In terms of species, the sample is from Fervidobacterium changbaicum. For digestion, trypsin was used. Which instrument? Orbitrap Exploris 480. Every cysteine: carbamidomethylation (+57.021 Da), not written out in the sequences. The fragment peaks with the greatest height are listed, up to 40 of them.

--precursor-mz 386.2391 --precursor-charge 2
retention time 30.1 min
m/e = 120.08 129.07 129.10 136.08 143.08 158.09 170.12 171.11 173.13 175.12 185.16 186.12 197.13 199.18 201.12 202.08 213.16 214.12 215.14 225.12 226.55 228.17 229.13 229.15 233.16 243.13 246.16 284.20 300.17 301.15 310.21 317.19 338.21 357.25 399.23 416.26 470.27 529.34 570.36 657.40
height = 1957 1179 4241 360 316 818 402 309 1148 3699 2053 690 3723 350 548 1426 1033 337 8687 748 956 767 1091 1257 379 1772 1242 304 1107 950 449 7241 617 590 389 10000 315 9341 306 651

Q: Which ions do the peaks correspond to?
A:
y1 175.12
y2 246.16
y3 317.19
y4 416.26
y5 529.34
b2 243.13
y1-NH3 158.09
y2-NH3 229.13
y3-NH3 300.17
y4-NH3 399.23
b2-H2O 225.12
b3-H2O 338.21
a2 215.14
int. AA 143.08
int. VA 171.11
int. IV-CO 185.16
int. IV 213.16
int. IVA 284.20

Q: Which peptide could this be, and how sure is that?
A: EIIVAAR [99%]

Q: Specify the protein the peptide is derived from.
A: Probable transcriptional regulatory protein CBS1_04450 (CBS1_04450, A0ABX5QRP6), residues 31 to 37.

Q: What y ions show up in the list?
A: y1, y2, y3, y4 and y5.